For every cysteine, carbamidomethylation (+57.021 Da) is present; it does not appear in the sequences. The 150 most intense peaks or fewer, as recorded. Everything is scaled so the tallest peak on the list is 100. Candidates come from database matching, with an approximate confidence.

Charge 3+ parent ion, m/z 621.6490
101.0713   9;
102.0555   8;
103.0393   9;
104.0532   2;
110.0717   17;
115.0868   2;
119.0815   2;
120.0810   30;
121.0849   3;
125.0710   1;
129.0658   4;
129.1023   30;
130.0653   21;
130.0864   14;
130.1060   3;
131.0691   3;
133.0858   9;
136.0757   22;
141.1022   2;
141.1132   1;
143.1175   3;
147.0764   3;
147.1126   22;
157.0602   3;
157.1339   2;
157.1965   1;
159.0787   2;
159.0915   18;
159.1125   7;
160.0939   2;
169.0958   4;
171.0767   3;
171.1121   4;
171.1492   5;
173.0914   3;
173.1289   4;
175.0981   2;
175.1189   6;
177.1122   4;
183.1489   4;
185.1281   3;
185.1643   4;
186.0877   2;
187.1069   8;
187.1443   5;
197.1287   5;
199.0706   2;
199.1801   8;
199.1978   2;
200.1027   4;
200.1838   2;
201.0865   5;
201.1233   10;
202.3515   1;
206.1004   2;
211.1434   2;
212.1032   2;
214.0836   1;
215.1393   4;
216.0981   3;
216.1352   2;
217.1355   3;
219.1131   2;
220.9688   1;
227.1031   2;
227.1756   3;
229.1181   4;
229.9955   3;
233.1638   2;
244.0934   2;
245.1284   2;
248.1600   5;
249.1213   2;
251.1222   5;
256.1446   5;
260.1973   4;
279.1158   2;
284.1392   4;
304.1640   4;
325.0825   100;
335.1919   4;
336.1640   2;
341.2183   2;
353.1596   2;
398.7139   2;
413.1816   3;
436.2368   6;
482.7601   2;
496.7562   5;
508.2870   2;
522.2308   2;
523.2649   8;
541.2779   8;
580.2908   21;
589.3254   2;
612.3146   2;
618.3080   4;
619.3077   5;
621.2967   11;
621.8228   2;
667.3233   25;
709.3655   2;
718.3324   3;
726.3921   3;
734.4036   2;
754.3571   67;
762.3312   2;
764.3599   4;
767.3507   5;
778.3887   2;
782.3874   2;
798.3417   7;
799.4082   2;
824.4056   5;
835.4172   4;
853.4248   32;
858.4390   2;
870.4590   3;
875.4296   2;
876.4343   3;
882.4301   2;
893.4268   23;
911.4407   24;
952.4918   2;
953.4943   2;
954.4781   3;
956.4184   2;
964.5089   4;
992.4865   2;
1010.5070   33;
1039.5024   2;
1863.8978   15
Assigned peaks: 147.1126 [y1] | 248.1600 [y2] | 335.1919 [y3] | 436.2368 [y4] | 523.2649 [y5] | 580.2908 [y6] | 667.3233 [y7] | 754.3571 [y8] | 853.4248 [y9] | 952.4918 [y10] | 541.2779 [b4] | 824.4056 [b6] | 911.4407 [b7] | 1010.5070 [b8] | 129.1023 [y1-H2O] | 130.0864 [y1-NH3] | 159.0915 [y3-H2O++] | 835.4172 [y9-H2O] | 893.4268 [b7-H2O] | 992.4865 [b8-H2O] | 496.7562 [b8-H2O++] | 413.1816 [int PWE] | 102.0555 [imm E] | 130.1060 [y1-H2O 13C] | 953.4943 [y10 13C]
Sequence: KPWEPWSVVSSGSTSTK, near certain
Modifications: none; Monoisotopic mass: 1861.9210 Da; Precursor mass error: +2.2 ppm; Bond coverage: 12 of 16; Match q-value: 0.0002; Protein match: Titin isoform X1 (ttn.1, A0AC58GHJ4); Neutral mass: 1861.925 Da

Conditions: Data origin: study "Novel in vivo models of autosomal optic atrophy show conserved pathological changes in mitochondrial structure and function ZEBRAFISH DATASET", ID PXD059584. The sample is from Danio rerio. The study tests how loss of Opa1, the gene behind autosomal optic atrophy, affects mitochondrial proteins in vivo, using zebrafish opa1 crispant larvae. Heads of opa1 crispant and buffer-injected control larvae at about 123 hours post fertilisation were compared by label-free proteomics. Recorded for this sample: material: larval heads. Protein cleavage by trypsin. Spectrometer: Q Exactive. Fragment peaks have been charge-reduced to 1+ wherever their charge could be determined.